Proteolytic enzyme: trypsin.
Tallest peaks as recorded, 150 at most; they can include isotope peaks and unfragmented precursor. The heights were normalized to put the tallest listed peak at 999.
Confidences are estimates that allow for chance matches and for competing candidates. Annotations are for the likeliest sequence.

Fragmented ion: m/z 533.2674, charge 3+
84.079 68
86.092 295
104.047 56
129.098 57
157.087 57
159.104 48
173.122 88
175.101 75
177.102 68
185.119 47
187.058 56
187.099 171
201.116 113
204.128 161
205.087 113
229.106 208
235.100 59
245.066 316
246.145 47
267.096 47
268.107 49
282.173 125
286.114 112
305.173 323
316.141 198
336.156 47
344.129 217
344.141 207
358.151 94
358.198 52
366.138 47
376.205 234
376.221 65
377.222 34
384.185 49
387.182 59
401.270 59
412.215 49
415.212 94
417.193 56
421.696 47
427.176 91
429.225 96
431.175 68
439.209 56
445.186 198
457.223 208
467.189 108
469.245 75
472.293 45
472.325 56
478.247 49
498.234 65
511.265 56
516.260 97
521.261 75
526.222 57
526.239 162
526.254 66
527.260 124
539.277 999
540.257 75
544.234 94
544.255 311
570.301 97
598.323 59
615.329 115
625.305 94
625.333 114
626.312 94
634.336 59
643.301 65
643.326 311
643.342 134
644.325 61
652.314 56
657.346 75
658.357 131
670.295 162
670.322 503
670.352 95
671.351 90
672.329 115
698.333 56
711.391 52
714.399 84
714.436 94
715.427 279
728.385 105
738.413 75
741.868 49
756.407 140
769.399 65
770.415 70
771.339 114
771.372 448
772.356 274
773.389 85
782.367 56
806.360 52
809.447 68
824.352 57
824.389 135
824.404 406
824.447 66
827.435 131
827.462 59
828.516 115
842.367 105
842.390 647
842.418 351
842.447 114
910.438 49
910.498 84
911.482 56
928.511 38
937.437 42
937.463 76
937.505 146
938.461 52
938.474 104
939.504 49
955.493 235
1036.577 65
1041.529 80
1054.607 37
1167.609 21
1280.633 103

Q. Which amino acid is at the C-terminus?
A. K = lysine.

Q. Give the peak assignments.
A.
y(4): 376.221
y(5): 539.277
y(6): 670.322
y(7): 771.372
y(8): 842.418
y(9): 955.493
y(9)^2: 478.247
b(4): 415.212
b(5): 544.255
b(6): 643.326
b(7): 756.407
b(8): 827.462
b(9): 928.511
y(5)-18: 521.261
y(6)-18: 652.314
y(8)-18: 824.404
y(9)-18: 937.463
y(9)-17: 938.474
y(9)-18^2: 469.245
y(12)-18: 1280.633
b(5)-18: 526.254
b(7)-18: 738.413
b(8)-18: 809.447
b(9)-18: 910.498
b(10)-18: 1041.529
int. YAT: 336.156
y(4) M+1: 377.222
b(6) M+1: 644.325
y(9)-18 M+1: 938.461

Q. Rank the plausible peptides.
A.
1) VSLDEVIATMYATGK 0.99

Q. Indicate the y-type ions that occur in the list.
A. y4, y5, y6, y7, y8 and y9.

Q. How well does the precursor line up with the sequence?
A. Computed m/z 533.2762, giving -16.6 ppm error.

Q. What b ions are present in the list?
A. b4, b5, b6, b7, b8 and b9.